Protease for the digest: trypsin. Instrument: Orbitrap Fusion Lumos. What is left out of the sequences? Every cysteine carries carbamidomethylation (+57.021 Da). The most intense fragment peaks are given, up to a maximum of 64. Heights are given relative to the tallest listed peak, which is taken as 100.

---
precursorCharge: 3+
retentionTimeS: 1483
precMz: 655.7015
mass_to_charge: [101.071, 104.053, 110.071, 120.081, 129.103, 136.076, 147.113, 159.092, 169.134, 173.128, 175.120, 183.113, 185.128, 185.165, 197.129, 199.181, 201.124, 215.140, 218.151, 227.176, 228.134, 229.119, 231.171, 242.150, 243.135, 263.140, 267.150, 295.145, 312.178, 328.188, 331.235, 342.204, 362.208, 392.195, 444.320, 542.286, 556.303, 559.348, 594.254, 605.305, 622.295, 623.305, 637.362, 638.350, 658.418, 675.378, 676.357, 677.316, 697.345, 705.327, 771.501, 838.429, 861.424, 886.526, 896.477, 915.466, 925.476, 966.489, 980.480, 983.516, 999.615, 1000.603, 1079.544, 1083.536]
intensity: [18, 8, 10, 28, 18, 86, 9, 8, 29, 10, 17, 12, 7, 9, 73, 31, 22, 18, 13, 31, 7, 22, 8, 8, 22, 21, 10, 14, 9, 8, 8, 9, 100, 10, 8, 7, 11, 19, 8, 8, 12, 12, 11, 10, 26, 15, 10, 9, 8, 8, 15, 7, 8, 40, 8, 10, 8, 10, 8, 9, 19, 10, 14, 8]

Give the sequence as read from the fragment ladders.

Charge 3+ and m/z 655.7015 put the neutral mass of the precursor at 1964.083 Da.

Beginning at water plus a proton (19.018), read the y ions from the C-terminus:
y1 147.113: +128.095 = K
y2 218.151: +71.038 = A
y3 331.235: +113.084 = L/I
y4 444.320: +113.085 = L/I
y5 559.348: +115.028 = D
y6 658.418: +99.070 = V
y7 771.501: +113.083 = L/I
y8 886.526: +115.025 = D
y9 999.615: +113.089 = L/I
Delta (MH+ - last y): 965.47 = unidentified residues

b ions read from the N-terminal end; the starting point is a proton (1.007):
b2 227.176: +226.169 = a mass that would fit L/I + L/I
b(n) 675.378: +448.202 = unidentified residues
b(n) 838.429: +163.051 = Y
b(n) 966.489: +128.060 = Q

That gives [226.169][448.202]YQLDLVDLLAK; these steps do not settle the rest. Any L could be I.

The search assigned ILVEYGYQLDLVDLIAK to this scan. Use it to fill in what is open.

226.169 = IL (calculated 226.168)
448.202 = VEYG (calculated 448.196)
The peptide's calculated mass is 1964.087 Da.

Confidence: confident
Annotated peaks: imm. Q at 101.071, y1-H2O at 129.103, imm. Y at 136.076, y1 at 147.113, a2 at 199.181, y2-NH3 at 201.124, y2 at 218.151, b2 at 227.176, int(DLV) at 328.188, y3 at 331.235, int(LVE) at 342.204, y4 at 444.320, y5 at 559.348, y11-NH3++ at 637.362, y6 at 658.418, b6 at 675.378, y7 at 771.501, b7 at 838.429, y8 at 886.526, b8 at 966.489, y9 at 999.615